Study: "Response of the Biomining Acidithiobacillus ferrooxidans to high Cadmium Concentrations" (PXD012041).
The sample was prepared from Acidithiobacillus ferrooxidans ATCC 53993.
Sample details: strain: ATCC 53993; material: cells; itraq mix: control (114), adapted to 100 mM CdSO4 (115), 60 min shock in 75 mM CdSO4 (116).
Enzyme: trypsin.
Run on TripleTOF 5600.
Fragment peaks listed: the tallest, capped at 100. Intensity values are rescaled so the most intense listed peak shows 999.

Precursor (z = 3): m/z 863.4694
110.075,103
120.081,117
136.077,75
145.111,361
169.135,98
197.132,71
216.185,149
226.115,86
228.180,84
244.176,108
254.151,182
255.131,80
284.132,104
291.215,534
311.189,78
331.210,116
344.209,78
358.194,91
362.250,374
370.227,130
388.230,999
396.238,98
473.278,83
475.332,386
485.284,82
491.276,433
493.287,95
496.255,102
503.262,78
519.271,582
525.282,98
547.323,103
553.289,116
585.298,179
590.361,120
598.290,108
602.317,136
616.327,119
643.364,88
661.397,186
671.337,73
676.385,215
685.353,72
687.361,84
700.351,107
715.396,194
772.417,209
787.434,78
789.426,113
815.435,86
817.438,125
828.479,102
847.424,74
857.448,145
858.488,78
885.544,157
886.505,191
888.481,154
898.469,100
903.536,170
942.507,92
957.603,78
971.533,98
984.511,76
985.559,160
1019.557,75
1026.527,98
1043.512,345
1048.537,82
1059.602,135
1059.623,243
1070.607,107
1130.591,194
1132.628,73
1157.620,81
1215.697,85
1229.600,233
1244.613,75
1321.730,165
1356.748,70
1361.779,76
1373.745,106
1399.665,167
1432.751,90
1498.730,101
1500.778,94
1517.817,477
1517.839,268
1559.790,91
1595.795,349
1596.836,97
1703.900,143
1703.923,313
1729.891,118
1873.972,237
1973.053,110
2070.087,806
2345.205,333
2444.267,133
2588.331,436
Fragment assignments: 291.215 is y1 +K[iTRAQ4plex], 362.250 is y2 +A, 475.332 is y3 +I, 590.361 is y4 +D, 661.397 is y5 +A, 903.536 is y7 +LE, 1059.623 is y8 +R, 1321.730 is y10 +FD, 1517.839 is y12 +PV, 1703.900 is y14 +GE, 1973.053 is y17 +VGL, 2345.205 is y21, 244.176 is b1 +[iTRAQ4plex]-V, 331.210 is b2 +S, 388.230 is b3 +G, 519.271 is b4 +M, 616.327 is b5 +P, 715.396 is b6 +V, 772.417 is b7 +G, 942.507 is b9 +LG, 886.505 is y7-NH3, 1157.620 is y9-NH3, 815.435 is y13-NH3^2+, 370.227 is b3-H2O, 1048.537 is b19-H2O^2+, 216.185 is a1, 491.276 is a4, 254.151 is PVG internal, 120.081 is immonium F
Assignment: [iTRAQ4plex]-VSGMPVGLGEPVFDRLEADIAK[iTRAQ4plex] 99%
Modifications: an iTRAQ 4-plex tag on the N-terminus and an iTRAQ 4-plex tag on K22
Intensity explained: 41%
Bond coverage: 18 of 21
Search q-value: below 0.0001
Protein match: Chorismate synthase (aroC, B5EJT1)
Position in protein: 211-232
Taxon: Acidithiobacillus ferrooxidans